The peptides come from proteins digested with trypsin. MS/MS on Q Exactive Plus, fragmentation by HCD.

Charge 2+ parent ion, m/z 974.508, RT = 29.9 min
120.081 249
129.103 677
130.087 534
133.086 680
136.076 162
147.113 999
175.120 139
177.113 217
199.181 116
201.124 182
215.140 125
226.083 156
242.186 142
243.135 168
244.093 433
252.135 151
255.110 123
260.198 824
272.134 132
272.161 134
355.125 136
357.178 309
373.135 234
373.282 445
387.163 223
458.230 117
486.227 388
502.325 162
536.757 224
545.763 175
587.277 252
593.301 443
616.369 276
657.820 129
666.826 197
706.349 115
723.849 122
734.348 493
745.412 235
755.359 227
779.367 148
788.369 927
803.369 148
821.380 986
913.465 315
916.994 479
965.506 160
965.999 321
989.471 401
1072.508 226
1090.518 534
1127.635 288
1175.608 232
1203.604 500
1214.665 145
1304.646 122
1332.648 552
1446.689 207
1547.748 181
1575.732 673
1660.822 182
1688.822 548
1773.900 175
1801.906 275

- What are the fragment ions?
  immonium F = 120.08 | y1-18 = 129.10 | y1-17 = 130.09 | y1 = 147.11 | int. VT = 201.12 | int. TI = 215.14 | int. EN-18 = 226.08 | y2-18 = 242.19 | int. IE = 243.14 | int. EN = 244.09 | b2-17 = 255.11 | y2 = 260.20 | b2 = 272.13 | int. ENE-18 = 355.13 | int. IEN = 357.18 | int. ENE = 373.14 | y3 = 373.28 | b3 = 387.16 | b4 = 486.23 | y4 = 502.33 | b10-18(2+) = 536.76 | b10(2+) = 545.76 | b5 = 587.28 | b11-18(2+) = 593.30 | y5 = 616.37 | b12-18(2+) = 657.82 | b12(2+) = 666.83 | a6 = 706.35 | b13(2+) = 723.85 | b6 = 734.35 | y6 = 745.41 | b14-18(2+) = 779.37 | b14(2+) = 788.37 | b7-18 = 803.37 | b7 = 821.38 | y16(2+) = 916.99 | precursor-18(2+) = 965.51 | precursor-17(2+) = 966.00 | b9 = 989.47 | b10-18 = 1072.51 | b10 = 1090.52 | y10 = 1127.64 | a11 = 1175.61 | b11 = 1203.60 | y11 = 1214.67 | a12 = 1304.65 | b12 = 1332.65 | b13 = 1446.69 | a14 = 1547.75 | b14 = 1575.73 | a15 = 1660.82 | b15 = 1688.82 | a16 = 1773.90 | b16 = 1801.91

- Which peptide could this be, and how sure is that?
  DRDVTFSPATIENELIK (confident, 99%)

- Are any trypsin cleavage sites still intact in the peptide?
  Yes; the enzyme missed 1, after R2.

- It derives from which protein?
  Mesencephalic astrocyte-derived neurotrophic factor (MANF, P55145), residues 46 to 62.

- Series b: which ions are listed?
  b2, b3, b4, b5, b6, b7, b9, b10, b11, b12, b13, b14, b15 and b16.